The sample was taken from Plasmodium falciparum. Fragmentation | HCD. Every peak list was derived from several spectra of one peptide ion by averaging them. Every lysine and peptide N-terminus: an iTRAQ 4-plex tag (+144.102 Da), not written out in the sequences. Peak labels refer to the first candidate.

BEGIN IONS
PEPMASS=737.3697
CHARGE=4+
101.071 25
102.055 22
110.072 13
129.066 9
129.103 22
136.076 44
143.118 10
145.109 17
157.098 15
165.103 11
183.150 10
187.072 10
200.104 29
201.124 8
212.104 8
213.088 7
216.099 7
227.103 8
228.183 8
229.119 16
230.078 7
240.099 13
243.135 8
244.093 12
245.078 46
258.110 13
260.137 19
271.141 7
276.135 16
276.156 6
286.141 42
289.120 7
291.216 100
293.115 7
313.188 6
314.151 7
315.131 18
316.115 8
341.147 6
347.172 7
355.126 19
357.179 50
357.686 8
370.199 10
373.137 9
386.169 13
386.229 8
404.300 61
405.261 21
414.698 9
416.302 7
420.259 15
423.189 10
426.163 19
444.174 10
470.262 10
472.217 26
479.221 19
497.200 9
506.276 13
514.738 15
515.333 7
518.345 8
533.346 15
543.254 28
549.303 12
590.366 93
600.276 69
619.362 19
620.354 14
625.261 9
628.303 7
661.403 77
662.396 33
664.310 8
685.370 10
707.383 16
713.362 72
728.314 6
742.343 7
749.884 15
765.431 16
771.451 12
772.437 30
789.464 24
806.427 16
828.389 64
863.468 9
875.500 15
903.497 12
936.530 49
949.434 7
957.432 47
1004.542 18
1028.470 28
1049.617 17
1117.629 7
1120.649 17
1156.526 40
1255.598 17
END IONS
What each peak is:
ion	m/z
y1	291.216
y2	404.300
y3	533.346
y4	590.366
y5	661.403
y6	789.464
y7	936.530
y8	1049.617
y9	1120.649
b1	260.137
b3	472.217
b4	543.254
b5	600.276
b6	713.362
b7	828.389
b8	957.432
b9	1028.470
b10	1156.526
b11	1255.598
y3-H2O	515.333
y6-H2O	771.451
y6-NH3	772.437
y6-H2O++	386.229
a6	685.370
int. AG	129.066
int. DA	187.072
int. AQ	200.104
int. ID-CO	201.124
int. PD	213.088
int. QD-CO	216.099
int. ID	229.119
int. EQ-H2O	240.099
int. EL	243.135
int. QD	244.093
int. DE	245.078
int. EQ	258.110
int. AQA	271.141
int. FQ	276.135
int. GID	286.141
int. QAL	313.188
int. QDA	315.131
int. DEA	316.115
int. PDAG	341.147
int. FQA	347.172
int. EQD-H2O	355.126
int. QVE	357.179
int. EQD	373.137
int. DAQA	386.169
int. DEAQ	444.174
imm(Q)	101.071
imm(E)	102.055
tag ion	145.109
y5 M+1	662.396
Rank 1: DPDAGIDEAQVEQDAQALFQAGELK
Match confidence: firm, 99%
Next best: none in contention
Modified residues: only the fixed ones
Molecular formula: C121[13C]6H200N32[15N]2O46
Theoretical neutral mass: 2945.4498 Da
Residues whose order the peaks leave open: P2-D3, E12-Q16